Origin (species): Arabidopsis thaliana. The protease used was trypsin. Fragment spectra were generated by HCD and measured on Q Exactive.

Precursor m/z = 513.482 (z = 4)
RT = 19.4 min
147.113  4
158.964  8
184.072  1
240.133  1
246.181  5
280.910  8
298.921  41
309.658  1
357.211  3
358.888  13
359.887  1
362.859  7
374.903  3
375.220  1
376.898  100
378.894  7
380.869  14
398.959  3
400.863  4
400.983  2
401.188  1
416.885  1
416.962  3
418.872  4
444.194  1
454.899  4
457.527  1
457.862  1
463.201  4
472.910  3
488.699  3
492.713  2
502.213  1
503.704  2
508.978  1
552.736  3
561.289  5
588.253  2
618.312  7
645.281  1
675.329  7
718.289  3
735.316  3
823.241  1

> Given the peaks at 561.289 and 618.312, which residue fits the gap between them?
The spacing of 57.023 matches glycine (G), whose residue mass is 57.021.

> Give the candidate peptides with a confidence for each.
KEEDSEKEEAGGSGGGEEVK (0.99)

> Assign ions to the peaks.
y1 = 147.113, y2 = 246.181, y3 = 375.220, y5 = 561.289, y6 = 618.312, y6(2+) = 309.658, y7 = 675.329, b4 = 502.213, b6 = 718.289, b9(2+) = 552.736, b10(2+) = 588.253, b12(2+) = 645.281, y3-H2O = 357.211, y9-H2O(2+) = 401.188, b2-H2O = 240.133, prec-H2O(4+) = 508.978

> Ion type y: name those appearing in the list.
y1, y2, y3, y5, y6 and y7.

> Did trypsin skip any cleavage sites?
2 left uncut: after K1 and K7.

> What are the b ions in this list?
b4, b6, b9, b10 and b12.

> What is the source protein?
DEK domain-containing chromatin-associated protein 3 (DEK3, Q9SUA1), residues 743 to 762; it is shared, with other genes numbering 4.